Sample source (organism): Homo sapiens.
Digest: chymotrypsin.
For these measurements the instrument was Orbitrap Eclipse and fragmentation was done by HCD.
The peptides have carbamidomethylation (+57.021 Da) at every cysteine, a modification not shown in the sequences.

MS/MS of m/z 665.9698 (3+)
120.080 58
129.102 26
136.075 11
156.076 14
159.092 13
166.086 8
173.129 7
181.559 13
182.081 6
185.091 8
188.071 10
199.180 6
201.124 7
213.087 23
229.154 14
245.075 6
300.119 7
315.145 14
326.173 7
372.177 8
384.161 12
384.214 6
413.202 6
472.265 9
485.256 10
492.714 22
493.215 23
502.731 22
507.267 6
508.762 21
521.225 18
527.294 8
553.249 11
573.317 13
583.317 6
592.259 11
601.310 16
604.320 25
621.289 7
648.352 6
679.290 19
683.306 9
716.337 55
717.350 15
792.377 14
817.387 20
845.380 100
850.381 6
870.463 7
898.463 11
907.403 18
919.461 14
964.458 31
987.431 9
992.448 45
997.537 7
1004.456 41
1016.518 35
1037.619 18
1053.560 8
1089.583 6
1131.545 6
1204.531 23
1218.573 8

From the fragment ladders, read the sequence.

With a charge of 3+, the precursor at m/z 665.9698 amounts to 1994.888 Da as a neutral molecule.

y series, C-terminal residue first, counted from water plus a proton (19.018):
y1 156.076: +137.058 = H
y3 384.161: +228.085 = a gap that fits M + P, or N + N (order open)
y4 521.225: +137.064 = H
y5 592.259: +71.034 = A
y6 679.290: +87.031 = S
y7 792.377: +113.087 = L/I
y8 907.403: +115.026 = D
y9 1004.456: +97.053 = P
Last y ion to whole peptide (MH+): 991.44 = unidentified residues

The b series goes from the N-terminus, and its starting value is a proton (1.007):
b 472.265: +471.258 = unidentified residues
b 601.310: +129.045 = E
b 716.337: +115.027 = D
b 845.380: +129.043 = E
b 992.448: +147.068 = F
b 1204.531: +212.083 = a gap that fits D + P (order open)

Result: {471.258}EDEFPDLSAH{228.085}H, incomplete where a mass is shown. I and L are not distinguished.

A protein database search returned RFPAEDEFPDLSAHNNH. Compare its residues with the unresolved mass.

471.258: RFPA, 471.259 by calculation
228.085: NN, 228.086 by calculation
Calculated mass 1994.887 Da; observed 1994.888 Da.

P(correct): 99%
Annotation: 120.080: imm F, 156.076: y(1), 173.129: LS-CO internal, 185.091: PD-CO internal, 201.124: LS internal, 213.087: PD internal, 245.075: ED internal, 326.173: PDL internal, 384.161: y(3), 413.202: PDLS internal, 472.265: b(4), 502.731: y(9)^2, 521.225: y(4), 573.317: a(5), 592.259: y(5), 601.310: b(5), 679.290: y(6), 716.337: b(6), 792.377: y(7), 817.387: a(7), 845.380: b(7), 907.403: y(8), 964.458: a(8), 987.431: y(9)-NH3, 992.448: b(8), 1004.456: y(9), 1204.531: b(10)